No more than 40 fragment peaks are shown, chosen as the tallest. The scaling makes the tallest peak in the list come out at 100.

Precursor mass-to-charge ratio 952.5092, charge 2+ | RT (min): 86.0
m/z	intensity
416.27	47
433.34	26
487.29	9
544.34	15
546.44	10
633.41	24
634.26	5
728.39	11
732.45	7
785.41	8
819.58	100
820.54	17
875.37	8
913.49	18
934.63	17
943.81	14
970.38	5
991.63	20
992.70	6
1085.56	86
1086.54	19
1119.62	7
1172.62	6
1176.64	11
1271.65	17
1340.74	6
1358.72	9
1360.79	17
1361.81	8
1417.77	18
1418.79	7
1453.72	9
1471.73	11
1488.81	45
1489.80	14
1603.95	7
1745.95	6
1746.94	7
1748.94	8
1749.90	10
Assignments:
433.34  y2 +GK[TMT6plex]
546.44  y3 +I
633.41  y4 +S
732.45  y5 +V
819.58  y6 +S
934.63  y7 +D
991.63  y8 +G
1119.62  y9 +Q
1176.64  y10 +G
1360.79  y12 +PS
1417.77  y13 +G
1488.81  y14 +A
1603.95  y15 +D
416.27  b2 +[TMT6plex]-AD
487.29  b3 +A
544.34  b4 +G
728.39  b6 +PS
785.41  b7 +G
913.49  b8 +Q
970.38  b9 +G
1085.56  b10 +D
1172.62  b11 +S
1271.65  b12 +V
1358.72  b13 +S
1471.73  b14 +I
1340.74  b13-H2O
1453.72  b14-H2O
943.81  precursor-H2O++
634.26  y4 isotope
820.54  y6 isotope
992.70  y8 isotope
1086.54  b10 isotope
1361.81  y12 isotope
1418.79  y13 isotope
1489.80  y14 isotope
Proposed sequence: [TMT6plex]-ADAGPSGQGDSVSIGK[TMT6plex]
ID confidence: almost certain, 99%
Mods: a TMT 6/10/11-plex tag on the N-terminus and a TMT 6/10/11-plex tag on K16 | Elemental formula: C74[13C]8H136N20[15N]2O29 | Bond coverage: 13 of 15 | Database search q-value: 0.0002 | Organism: Homo sapiens | Observed mass: 1903.004 Da | Residues the ladder does not order: P5-S6, G15-K16

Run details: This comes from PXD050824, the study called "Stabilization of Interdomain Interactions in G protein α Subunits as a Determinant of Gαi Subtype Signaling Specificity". The material is from Homo sapiens. The peptides come from proteins digested with trypsin. Fragment spectra were generated by CID and measured on Orbitrap Fusion. Fragments were measured at unit resolution, so match them within 0.5 m/z.